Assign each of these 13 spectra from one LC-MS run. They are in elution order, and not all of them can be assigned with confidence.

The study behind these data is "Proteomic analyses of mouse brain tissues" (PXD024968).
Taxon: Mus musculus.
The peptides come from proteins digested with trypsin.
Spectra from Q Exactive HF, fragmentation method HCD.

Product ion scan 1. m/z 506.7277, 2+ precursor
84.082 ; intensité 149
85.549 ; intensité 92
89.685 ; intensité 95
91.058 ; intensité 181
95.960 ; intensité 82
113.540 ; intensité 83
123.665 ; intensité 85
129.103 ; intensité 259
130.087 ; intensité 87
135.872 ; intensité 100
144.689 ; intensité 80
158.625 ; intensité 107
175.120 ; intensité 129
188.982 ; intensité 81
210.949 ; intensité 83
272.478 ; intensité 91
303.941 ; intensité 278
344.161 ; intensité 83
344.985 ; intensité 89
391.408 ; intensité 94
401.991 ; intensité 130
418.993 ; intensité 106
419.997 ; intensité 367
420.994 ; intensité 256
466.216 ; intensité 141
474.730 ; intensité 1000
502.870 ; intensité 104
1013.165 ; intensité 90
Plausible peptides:
* KDFEASC[Carbamidomethyl]R: 0.60
* something unlisted: 0.40
Observed mass: 1011.441 Da
Peaks accounted for:
84.082  imm K-NH3
175.120  y1

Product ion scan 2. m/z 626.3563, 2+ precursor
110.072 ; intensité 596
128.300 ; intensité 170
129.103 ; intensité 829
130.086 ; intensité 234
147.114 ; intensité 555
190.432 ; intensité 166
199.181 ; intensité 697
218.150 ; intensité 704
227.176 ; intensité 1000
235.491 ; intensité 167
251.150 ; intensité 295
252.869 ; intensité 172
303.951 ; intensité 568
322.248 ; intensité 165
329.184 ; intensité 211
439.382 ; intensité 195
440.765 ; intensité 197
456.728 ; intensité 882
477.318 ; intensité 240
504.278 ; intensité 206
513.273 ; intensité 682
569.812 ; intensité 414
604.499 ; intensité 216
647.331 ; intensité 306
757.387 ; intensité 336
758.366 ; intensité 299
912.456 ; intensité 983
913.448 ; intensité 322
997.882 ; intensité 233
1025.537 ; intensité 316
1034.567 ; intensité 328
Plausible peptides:
* ILIHQKGDEAK: 0.99
Matched intensity: 79%
Taxon: Mus musculus
Observed mass: 1250.698 Da
Peaks accounted for:
227.176  b2
912.456  y8
456.728  y8²⁺
129.103  y1-H2O
218.150  y2
199.181  a2
513.273  y9²⁺
110.072  imm H
147.114  y1
569.812  y10²⁺
757.387  y7-H2O
1034.567  b9
1025.537  y9
647.331  y6
758.366  y7-NH3
251.150  int. IH
477.318  b4
130.086  y1-NH3
329.184  y3-H2O
322.248  b3-H2O

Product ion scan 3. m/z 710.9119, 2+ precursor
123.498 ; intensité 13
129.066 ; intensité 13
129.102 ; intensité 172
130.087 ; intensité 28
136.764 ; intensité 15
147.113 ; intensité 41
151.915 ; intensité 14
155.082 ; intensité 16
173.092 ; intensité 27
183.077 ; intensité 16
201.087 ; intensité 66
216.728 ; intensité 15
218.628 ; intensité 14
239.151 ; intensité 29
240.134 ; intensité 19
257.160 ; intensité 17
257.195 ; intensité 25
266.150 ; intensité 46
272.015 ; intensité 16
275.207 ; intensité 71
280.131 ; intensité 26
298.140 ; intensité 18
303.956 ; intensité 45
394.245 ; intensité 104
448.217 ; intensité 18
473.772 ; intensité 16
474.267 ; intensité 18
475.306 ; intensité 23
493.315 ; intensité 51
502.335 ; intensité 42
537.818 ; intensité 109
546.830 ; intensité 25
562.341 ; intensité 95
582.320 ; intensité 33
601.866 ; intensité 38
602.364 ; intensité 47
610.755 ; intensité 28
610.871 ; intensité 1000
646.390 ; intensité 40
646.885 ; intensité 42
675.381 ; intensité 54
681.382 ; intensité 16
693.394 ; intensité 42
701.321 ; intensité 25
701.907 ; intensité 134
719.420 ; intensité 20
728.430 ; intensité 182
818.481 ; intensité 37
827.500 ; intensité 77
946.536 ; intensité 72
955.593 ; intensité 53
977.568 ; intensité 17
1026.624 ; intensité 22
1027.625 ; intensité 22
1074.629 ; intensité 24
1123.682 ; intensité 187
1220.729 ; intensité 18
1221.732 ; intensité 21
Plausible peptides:
* EAPPAKVPEVQKK: 0.99
Matched intensity: 82%
Taxon: Mus musculus
Observed mass: 1419.809 Da
Peaks accounted for:
610.871  y11²⁺
1123.682  y10
728.430  y6
129.102  y1-H2O
701.907  prec-H2O²⁺
394.245  int. PPAK
562.341  y10²⁺
827.500  y7
275.207  y2
201.087  b2
675.381  b7-H2O
955.593  y8
493.315  int. PPAKV
602.364  y11-NH3²⁺
266.150  int. APP
646.885  y12²⁺ M+1
502.335  y4
693.394  b7
147.113  y1
646.390  y12²⁺
601.866  y11-H2O²⁺
582.320  int. PEVQK
130.087  y1-NH3
173.092  a2
280.131  b3-H2O
257.195  y2-H2O
1027.625  y9 M+1
1026.624  y9
1221.732  y11 M+1
448.217  b5-H2O
298.140  b3
1220.729  y11
257.160  int. QK
183.077  b2-H2O

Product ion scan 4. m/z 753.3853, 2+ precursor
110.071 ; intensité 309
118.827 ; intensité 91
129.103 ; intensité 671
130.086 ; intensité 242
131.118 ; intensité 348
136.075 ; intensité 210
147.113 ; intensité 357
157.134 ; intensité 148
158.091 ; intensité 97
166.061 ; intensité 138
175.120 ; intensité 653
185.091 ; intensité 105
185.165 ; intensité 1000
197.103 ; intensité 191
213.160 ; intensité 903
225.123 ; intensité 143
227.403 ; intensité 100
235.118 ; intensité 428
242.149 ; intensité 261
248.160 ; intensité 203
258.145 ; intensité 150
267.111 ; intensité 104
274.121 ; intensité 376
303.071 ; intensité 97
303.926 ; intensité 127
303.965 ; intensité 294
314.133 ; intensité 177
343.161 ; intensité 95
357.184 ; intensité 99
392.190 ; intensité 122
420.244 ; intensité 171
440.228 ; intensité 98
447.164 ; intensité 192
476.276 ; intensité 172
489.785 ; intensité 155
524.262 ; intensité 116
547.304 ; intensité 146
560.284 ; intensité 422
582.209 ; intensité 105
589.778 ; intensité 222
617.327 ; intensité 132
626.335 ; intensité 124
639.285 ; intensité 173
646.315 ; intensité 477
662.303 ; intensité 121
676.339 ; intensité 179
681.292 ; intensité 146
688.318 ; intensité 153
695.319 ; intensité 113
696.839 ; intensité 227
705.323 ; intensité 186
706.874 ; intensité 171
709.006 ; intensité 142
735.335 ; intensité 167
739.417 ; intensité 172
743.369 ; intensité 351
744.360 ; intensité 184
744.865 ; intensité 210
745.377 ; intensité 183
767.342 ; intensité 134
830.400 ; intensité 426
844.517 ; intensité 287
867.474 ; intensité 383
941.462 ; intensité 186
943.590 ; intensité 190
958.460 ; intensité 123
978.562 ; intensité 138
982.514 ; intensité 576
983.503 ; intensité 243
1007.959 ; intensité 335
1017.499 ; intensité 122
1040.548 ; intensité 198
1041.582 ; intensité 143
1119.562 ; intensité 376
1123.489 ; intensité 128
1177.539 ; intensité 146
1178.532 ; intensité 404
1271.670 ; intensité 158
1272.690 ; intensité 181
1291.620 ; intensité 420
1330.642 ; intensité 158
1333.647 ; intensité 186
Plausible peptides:
* LC[Carbamidomethyl]LHDQLSVQHR: 0.99
Matched intensity: 25%
Taxon: Mus musculus
Observed mass: 1504.756 Da
Peaks accounted for:
175.120  y1
982.514  y8
560.284  y9²⁺
867.474  y7
1119.562  y9
274.121  b2
110.071  imm H
696.839  y11²⁺
744.865  prec-NH3²⁺
639.285  b5
739.417  y6
688.318  y11-NH3²⁺
1177.539  b10-NH3
767.342  b6
626.335  y5
524.262  b4
440.228  y3
158.091  y1-NH3

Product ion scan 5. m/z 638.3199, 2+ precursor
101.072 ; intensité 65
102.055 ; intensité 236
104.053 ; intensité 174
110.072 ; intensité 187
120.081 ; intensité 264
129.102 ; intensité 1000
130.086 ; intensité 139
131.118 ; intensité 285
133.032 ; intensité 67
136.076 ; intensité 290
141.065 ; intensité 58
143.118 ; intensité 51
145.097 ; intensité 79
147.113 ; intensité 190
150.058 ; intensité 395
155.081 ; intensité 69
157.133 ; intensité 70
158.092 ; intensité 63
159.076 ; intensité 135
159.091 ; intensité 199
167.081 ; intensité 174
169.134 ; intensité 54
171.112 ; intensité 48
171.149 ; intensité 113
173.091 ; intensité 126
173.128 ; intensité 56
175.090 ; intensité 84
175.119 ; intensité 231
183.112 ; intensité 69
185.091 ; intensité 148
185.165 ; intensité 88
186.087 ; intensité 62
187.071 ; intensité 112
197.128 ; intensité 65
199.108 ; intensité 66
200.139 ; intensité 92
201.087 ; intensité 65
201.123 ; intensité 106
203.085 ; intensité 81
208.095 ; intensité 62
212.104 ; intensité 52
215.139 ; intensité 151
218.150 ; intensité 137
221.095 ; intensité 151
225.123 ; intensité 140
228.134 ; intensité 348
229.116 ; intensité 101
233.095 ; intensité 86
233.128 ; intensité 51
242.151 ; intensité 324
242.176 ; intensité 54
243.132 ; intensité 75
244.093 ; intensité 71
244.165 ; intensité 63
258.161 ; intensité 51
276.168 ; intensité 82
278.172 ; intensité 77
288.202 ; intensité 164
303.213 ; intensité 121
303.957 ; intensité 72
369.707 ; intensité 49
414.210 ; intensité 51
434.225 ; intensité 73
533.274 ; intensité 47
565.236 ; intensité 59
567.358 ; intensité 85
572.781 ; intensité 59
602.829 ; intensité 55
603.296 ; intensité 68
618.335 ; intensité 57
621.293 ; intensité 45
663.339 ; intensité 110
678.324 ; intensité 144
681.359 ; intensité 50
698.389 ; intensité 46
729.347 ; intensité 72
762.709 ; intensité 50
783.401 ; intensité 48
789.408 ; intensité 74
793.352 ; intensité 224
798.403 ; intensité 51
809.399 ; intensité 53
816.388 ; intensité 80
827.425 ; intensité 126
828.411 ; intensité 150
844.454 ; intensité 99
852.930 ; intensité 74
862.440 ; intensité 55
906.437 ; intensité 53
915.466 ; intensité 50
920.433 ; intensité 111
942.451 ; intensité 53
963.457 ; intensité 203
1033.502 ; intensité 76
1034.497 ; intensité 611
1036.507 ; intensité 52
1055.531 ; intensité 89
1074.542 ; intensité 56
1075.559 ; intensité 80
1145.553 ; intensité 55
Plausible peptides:
* LQAGIDLC[Carbamidomethyl]ETR: 0.99
Matched intensity: 21%
Taxon: Mus musculus
Observed mass: 1274.625 Da
Peaks accounted for:
1034.497  y9
242.151  b2
102.055  imm E
175.119  y1
793.352  y6
963.457  y8
678.324  y5
225.123  b2-NH3
276.168  y2
101.072  imm Q
158.092  y1-NH3
572.781  y10-H2O²⁺
565.236  y4
906.437  y7

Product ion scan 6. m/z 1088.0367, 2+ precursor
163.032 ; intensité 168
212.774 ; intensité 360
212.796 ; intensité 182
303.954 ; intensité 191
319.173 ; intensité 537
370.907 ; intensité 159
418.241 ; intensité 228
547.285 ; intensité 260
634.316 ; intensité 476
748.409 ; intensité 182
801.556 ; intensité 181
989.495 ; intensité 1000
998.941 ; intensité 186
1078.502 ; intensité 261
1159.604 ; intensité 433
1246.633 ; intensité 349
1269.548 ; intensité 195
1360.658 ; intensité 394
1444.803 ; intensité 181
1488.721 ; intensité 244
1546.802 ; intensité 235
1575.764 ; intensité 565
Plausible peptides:
* AGLGTAESQNSGLGGQLSEVSGR: 0.90
Matched intensity: 64%
Taxon: Mus musculus
Observed mass: 2174.059 Da
Peaks accounted for:
989.495  y10
1575.764  y16
319.173  y3
634.316  y6
1159.604  y12
1360.658  y14
1246.633  y13
547.285  y5
1488.721  y15
418.241  y4

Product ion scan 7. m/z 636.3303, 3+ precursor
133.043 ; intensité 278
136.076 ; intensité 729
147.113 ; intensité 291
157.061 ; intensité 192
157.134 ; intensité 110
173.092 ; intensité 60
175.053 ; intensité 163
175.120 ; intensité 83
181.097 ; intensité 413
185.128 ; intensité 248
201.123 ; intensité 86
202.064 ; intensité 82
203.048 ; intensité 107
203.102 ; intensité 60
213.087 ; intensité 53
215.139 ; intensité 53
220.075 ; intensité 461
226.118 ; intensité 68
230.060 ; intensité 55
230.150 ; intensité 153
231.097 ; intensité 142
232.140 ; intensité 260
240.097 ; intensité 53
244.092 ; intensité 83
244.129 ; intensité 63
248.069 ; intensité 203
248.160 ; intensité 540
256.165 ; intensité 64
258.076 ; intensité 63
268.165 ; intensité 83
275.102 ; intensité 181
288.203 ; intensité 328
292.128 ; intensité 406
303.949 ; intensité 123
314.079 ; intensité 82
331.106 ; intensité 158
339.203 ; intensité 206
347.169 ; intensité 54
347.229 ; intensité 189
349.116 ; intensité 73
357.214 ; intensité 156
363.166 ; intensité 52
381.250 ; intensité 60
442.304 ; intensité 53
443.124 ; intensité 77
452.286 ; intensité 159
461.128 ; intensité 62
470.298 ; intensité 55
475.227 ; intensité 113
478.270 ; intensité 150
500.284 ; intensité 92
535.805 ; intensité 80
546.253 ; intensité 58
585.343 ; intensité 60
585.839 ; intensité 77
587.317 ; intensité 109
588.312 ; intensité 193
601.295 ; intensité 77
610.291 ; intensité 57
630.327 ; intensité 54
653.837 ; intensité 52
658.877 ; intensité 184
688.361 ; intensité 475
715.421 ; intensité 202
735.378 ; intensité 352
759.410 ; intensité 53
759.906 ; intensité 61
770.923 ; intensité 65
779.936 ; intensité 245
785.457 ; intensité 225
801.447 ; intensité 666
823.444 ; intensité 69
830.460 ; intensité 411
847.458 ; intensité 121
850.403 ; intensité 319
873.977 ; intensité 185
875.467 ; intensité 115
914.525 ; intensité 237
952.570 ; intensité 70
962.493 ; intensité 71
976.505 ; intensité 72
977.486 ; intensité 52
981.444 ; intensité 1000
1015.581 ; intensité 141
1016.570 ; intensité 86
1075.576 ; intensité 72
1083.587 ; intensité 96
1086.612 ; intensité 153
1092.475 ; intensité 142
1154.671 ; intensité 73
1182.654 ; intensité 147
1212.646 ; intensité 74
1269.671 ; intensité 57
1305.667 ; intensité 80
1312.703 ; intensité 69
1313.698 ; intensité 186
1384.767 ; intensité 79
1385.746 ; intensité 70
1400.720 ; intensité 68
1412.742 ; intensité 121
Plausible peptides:
* C[Carbamidomethyl]STELFVREPPIMVTK: 0.99
Matched intensity: 27%
Taxon: Mus musculus
Observed mass: 1905.969 Da
Peaks accounted for:
248.160  y2
220.075  a2
830.460  y14²⁺
147.113  y1
133.043  a1
779.936  y13²⁺
785.457  y7
248.069  b2
715.421  y12²⁺
347.229  y3
873.977  y15²⁺
658.877  y11²⁺
331.106  b3-H2O
230.150  y2-H2O
478.270  y4
535.805  y9²⁺
585.839  y10²⁺ M+1
349.116  b3
585.343  y10²⁺
610.291  b10²⁺
230.060  b2-H2O
630.327  prec-H2O³⁺
Further peaks fit a co-eluting peptide: IAATILTSPDLR, charge 2, m/z 635.87; its peaks: y1 175.120, b2 185.128, b3 256.165, y2 288.203, b4 357.214, b5 470.298, y4 500.284, y5 587.317, y6 688.361, y7 801.447, y8 914.525, y9 1015.581, y10 1086.612

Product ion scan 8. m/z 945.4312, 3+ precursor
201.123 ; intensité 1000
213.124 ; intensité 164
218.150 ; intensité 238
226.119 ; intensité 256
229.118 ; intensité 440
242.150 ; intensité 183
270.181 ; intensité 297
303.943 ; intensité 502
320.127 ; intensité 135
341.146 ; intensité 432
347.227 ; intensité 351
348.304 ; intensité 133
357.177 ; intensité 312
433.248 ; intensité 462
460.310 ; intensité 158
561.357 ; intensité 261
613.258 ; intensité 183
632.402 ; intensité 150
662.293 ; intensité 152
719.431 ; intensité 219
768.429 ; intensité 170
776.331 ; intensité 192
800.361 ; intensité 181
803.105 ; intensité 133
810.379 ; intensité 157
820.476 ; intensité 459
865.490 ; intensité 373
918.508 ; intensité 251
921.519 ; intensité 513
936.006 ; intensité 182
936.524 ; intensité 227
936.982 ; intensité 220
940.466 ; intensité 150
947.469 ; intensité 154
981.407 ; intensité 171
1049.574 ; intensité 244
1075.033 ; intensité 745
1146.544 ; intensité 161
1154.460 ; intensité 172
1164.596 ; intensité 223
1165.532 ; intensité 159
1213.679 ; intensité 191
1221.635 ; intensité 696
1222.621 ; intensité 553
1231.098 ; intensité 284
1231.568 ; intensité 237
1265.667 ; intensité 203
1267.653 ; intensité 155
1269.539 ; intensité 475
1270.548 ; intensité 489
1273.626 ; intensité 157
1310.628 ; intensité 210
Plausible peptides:
* DLQPQDSGQYSC[Carbamidomethyl]SFGDQTTSATLTVK: 0.90
Matched intensity: 38%
Taxon: Mus musculus
Observed mass: 2833.272 Da
Peaks accounted for:
201.123  a2
1221.635  y12
921.519  y9
820.476  y8
229.118  b2
341.146  int. PQD
347.227  y3
357.177  b3
561.357  y5
1049.574  y10
1164.596  y11
719.431  y7
613.258  int. PQDSGQ
460.310  y4
632.402  y6

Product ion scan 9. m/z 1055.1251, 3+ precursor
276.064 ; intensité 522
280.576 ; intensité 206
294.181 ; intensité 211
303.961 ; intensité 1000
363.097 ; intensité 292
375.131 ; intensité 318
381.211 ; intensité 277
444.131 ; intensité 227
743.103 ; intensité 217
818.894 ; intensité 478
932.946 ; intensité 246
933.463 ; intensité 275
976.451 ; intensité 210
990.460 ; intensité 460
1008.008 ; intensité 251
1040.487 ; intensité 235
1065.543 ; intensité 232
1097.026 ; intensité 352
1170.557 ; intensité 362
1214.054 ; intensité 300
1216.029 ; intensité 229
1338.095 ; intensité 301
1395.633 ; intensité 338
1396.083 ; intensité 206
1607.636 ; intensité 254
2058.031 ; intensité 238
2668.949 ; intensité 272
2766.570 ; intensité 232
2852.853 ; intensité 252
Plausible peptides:
* DVC[Carbamidomethyl]DSC[Carbamidomethyl]SFNVDVEAPRQDSSGQSLESFK: 0.90
Matched intensity: 37%
Taxon: Mus musculus
Observed mass: 3162.353 Da
Peaks accounted for:
818.894  y15²⁺
990.460  y18²⁺
1170.557  y21²⁺
1097.026  y20²⁺
375.131  b3
1214.054  y22²⁺
363.097  int. C[Carbamidomethyl]DS
381.211  y3
932.946  y17²⁺
294.181  y2

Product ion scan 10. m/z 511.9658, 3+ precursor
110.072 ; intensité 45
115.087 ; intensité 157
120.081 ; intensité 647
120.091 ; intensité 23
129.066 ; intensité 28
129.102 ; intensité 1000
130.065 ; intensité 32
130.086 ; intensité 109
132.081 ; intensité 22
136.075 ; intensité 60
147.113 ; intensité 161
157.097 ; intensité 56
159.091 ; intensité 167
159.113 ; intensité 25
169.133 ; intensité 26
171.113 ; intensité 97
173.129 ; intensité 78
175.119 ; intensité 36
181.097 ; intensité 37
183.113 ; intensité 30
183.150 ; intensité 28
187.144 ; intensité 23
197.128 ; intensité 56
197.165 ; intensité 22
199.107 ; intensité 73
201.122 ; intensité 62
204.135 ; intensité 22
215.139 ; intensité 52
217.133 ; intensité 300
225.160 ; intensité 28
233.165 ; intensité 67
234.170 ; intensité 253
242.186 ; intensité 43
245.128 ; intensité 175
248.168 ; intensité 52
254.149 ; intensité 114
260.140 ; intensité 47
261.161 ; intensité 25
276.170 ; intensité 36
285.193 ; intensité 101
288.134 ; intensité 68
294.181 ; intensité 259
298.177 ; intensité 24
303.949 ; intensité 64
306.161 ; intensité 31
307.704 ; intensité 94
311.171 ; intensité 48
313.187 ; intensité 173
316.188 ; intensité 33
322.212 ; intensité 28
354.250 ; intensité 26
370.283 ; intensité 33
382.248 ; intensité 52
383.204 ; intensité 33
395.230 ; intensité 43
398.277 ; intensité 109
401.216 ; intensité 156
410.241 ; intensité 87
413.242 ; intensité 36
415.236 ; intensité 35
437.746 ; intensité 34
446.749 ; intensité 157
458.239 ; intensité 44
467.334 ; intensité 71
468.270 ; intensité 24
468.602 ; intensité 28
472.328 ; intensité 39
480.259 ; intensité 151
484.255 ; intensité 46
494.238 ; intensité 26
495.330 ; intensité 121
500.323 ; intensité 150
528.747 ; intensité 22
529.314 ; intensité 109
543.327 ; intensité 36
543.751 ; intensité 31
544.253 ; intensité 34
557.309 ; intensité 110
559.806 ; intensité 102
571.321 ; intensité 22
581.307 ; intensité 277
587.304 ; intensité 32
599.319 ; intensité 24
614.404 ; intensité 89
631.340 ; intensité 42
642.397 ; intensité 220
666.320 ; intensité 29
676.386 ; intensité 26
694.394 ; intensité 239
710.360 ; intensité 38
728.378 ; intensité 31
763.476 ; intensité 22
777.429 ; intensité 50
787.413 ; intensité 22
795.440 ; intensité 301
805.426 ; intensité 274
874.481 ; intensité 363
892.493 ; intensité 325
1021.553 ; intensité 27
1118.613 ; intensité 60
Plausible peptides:
* IKGVPFPTLTWFK: 0.99
Matched intensity: 71%
Taxon: Mus musculus
Observed mass: 1532.876 Da
Peaks accounted for:
129.102  y1-H2O
120.081  imm F
874.481  y7-H2O
892.493  y7
795.440  y6
217.133  int. PF-CO
581.307  y4
294.181  y2
694.394  y5
642.397  b6
245.128  int. PF
313.187  b6-NH3²⁺
159.091  imm W
147.113  y1
446.749  y7²⁺
401.216  int. LTW
480.259  y3
495.330  b5
254.149  int. GVP
130.086  y1-NH3
398.277  b4
559.806  y9-H2O²⁺
285.193  int. KGV
171.113  int. PT-CO
614.404  a6
199.107  int. PT
467.334  a5
288.134  int. TW
1118.613  y9-H2O
157.097  int. GV
197.128  int. VP
248.168  b5²⁺
215.139  int. TL
777.429  y6-H2O
260.140  int. TW-CO
242.186  b2
181.097  int. PT-H2O
276.170  y2-H2O
413.242  int. PTLT
437.746  y7-H2O²⁺
316.188  int. TLT
370.283  a4
225.160  b2-NH3
1021.553  y8-H2O
169.133  int. VP-CO
676.386  y5-H2O
599.319  int. PTLTW
298.177  int. TLT-H2O
187.144  int. TL-CO

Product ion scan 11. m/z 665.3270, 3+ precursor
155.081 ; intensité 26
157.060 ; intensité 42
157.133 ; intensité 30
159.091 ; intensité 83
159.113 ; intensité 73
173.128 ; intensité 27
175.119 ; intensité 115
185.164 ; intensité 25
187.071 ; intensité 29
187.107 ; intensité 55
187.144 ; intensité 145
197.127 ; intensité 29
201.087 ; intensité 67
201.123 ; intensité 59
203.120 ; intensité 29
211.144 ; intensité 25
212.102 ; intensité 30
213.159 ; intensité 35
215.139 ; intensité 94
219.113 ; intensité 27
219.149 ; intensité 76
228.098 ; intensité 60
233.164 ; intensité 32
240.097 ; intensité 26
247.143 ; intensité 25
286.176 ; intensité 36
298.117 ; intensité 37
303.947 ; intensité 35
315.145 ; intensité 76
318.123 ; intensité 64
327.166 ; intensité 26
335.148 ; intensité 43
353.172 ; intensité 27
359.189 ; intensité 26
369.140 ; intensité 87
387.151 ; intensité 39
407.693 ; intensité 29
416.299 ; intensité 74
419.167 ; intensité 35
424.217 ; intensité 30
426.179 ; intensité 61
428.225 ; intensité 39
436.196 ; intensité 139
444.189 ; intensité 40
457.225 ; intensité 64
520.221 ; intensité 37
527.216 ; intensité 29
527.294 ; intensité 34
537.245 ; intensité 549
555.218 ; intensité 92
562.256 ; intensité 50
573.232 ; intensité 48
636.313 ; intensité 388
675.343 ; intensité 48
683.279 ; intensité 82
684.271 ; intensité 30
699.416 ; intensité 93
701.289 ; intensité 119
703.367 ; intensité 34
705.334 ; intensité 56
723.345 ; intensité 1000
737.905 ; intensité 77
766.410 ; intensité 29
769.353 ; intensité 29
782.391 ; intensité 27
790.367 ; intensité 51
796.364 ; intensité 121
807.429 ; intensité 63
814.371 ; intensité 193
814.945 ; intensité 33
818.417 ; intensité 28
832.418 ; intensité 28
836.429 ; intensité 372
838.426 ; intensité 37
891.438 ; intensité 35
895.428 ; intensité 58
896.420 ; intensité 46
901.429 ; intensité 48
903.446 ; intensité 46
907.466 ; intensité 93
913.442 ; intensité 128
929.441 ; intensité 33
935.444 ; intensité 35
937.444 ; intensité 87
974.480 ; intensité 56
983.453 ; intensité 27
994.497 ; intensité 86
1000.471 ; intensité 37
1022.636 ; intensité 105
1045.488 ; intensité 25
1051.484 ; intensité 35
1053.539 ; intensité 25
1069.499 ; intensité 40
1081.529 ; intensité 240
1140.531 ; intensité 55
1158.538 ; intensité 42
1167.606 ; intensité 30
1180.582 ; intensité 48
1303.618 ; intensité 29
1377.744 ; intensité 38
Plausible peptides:
* EGAEWQLVSSAISVTTC[Carbamidomethyl]R: 0.99
Matched intensity: 69%
Taxon: Mus musculus
Observed mass: 1992.959 Da
Peaks accounted for:
723.345  y6
537.245  y4
636.313  y5
836.429  y7
1081.529  y10
814.371  b7
436.196  y3
913.442  b8
796.364  b7-H2O
701.289  b6
175.119  y1
907.466  y8
555.218  b5-H2O
369.140  b4-H2O
994.497  y9
159.091  imm W
683.279  b6-H2O
315.145  int. WQ
159.113  int. VS-CO
201.087  int. AE
318.123  y2-NH3
426.179  int. EWQ-H2O
201.123  int. IS
895.428  b8-H2O
705.334  y6-H2O
187.107  int. VS
1140.531  b11-H2O
573.232  b5
896.420  b8-NH3
335.148  y2
1158.538  b11
444.189  int. EWQ
1069.499  b10-H2O
387.151  b4
1000.471  b9
520.221  y4-NH3
419.167  y3-NH3
213.159  int. LV
527.294  int. WQLV
187.071  b2
818.417  y7-H2O
173.128  int. IS-CO
983.453  b9-NH3
353.172  y6-H2O²⁺
240.097  b3-H2O
359.189  int. SSAI
185.164  int. LV-CO

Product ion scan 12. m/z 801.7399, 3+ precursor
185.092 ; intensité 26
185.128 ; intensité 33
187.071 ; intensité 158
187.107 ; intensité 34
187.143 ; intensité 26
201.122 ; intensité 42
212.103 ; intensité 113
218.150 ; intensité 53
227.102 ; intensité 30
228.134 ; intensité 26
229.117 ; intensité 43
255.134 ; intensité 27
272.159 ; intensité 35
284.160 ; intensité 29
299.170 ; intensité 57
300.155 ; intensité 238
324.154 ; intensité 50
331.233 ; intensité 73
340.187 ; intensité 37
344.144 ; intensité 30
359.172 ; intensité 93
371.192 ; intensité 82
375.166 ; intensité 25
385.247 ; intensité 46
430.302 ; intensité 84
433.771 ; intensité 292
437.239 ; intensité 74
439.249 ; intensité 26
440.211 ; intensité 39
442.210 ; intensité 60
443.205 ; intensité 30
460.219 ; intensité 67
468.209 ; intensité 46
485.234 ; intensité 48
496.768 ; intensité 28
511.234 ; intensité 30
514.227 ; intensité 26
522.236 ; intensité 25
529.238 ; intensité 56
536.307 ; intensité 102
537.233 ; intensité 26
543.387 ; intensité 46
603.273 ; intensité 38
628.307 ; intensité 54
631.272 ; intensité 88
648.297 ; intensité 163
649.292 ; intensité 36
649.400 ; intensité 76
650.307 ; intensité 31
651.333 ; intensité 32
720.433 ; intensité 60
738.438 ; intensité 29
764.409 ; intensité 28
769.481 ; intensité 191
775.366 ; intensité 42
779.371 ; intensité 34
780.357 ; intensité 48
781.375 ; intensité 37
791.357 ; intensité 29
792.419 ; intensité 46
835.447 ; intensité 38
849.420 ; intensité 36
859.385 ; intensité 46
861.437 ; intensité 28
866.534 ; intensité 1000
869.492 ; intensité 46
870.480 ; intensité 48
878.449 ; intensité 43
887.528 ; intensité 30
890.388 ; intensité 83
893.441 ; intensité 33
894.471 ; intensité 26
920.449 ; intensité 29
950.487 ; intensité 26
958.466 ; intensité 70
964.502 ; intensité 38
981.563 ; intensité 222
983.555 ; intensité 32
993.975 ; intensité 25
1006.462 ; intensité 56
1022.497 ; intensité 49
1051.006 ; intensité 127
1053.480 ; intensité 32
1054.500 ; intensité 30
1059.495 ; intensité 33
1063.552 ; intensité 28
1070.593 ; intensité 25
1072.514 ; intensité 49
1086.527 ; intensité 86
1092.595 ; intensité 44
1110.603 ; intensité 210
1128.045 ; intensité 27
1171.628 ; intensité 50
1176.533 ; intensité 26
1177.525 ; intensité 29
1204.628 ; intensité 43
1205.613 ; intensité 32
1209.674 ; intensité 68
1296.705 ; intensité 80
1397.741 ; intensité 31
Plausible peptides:
* DALANYPNFTSVEDPPEIVLAK: 0.99
Matched intensity: 64%
Taxon: Mus musculus
Observed mass: 2402.198 Da
Peaks accounted for:
866.534  y8
433.771  y8²⁺
300.155  b3
981.563  y9
1110.603  y10
769.481  y7
648.297  b6
187.071  b2
212.103  int. PN
536.307  int. PPEIV
359.172  int. PNF
631.272  b6-NH3
430.302  y4
371.192  b4
1296.705  y12
437.239  int. PPEI
331.233  y3
1209.674  y11
460.219  int. PNFT
299.170  int. LAN
1006.462  b9
218.150  y2
324.154  int. PPE
485.234  b5
543.387  y5
385.247  y7²⁺
468.209  b5-NH3
1092.595  y10-H2O
229.117  int. VE
201.122  y2-NH3
340.187  int. PEI
272.159  a3
187.107  int. SV
185.128  int. AL
1397.741  y13
227.102  int. PE
344.144  int. VED
1177.525  b11-NH3
1176.533  b11-H2O
375.166  int. NYP
522.236  int. YPNF

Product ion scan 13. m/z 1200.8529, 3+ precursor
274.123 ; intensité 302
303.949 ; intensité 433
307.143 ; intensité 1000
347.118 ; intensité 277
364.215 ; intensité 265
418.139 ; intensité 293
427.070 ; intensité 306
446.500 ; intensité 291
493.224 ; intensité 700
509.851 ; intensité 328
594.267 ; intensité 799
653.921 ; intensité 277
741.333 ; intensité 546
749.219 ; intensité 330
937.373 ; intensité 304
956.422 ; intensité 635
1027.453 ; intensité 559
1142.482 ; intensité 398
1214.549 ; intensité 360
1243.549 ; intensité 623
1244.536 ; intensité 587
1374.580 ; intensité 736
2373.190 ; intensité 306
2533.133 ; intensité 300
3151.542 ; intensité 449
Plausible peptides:
* EISAGVDEEGNIYLGFDC[Carbamidomethyl]QEMTDASQFTWC[Carbamidomethyl]K: 0.90
Matched intensity: 61%
Taxon: Mus musculus
Observed mass: 3599.537 Da
Peaks accounted for:
307.143  y2
594.267  y4
1374.580  y11
493.224  y3
956.422  y7
1243.549  y10
1027.453  y8
741.333  y5
1142.482  y9
1214.549  b12
418.139  int. C[Carbamidomethyl]QE
347.118  int. WC[Carbamidomethyl]